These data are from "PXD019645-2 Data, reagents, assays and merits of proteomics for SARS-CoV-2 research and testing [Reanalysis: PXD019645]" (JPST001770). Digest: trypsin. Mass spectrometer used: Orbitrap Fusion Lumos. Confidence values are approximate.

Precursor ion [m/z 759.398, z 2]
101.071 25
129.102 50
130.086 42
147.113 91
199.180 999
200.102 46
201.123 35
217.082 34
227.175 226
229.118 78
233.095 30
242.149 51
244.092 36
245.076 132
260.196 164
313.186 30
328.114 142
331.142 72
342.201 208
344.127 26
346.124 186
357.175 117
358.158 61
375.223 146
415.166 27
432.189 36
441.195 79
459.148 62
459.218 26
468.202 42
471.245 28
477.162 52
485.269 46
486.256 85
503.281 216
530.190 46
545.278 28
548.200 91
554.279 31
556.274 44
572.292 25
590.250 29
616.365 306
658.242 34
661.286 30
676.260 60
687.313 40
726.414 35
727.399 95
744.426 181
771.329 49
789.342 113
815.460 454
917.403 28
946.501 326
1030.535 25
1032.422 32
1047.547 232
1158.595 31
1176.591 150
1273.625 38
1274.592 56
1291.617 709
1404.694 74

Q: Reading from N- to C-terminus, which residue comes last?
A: The residue is lysine (K).

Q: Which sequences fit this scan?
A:
- IIDETMAQLQDLK - 99%

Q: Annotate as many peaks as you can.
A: immonium Q 101.07; y_1-18 129.10; y_1-17 130.09; y_1 147.11; a_2 199.18; int(AQ) 200.10; int(ID-28) 201.12; int(DE-28) 217.08; b_2 227.18; int(ID) 229.12; int(TM) 233.10; int(QL) 242.15; int(QD) 244.09; int(DE) 245.08; y_2 260.20; int(AQL) 313.19; int(DET-18) 328.11; int(MAQ) 331.14; b_3 342.20; int(DET) 346.12; int(LQD) 357.18; int(IDE) 358.16; y_3 375.22; int(TMAQ) 432.19; b_4 471.25; int(DETM) 477.16; y_4-18 485.27; y_4-17 486.26; y_4 503.28; b_5-18 554.28; b_5 572.29; y_5 616.37; y_6-18 726.41; y_6-17 727.40; y_6 744.43; y_7 815.46; y_8 946.50; y_9 1047.55; y_10 1176.59; y_11-17 1274.59; y_11 1291.62; y_12 1404.69

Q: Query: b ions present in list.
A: b2, b3, b4 and b5.

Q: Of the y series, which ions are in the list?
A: y1, y2, y3, y4, y5, y6, y7, y8, y9, y10, y11 and y12.

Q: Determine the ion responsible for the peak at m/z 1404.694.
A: The peak at m/z 1404.694 is the ion y_12, which here means the last 12 residues (IDETMAQLQDLK), charge 1+.

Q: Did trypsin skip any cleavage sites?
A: No missed sites.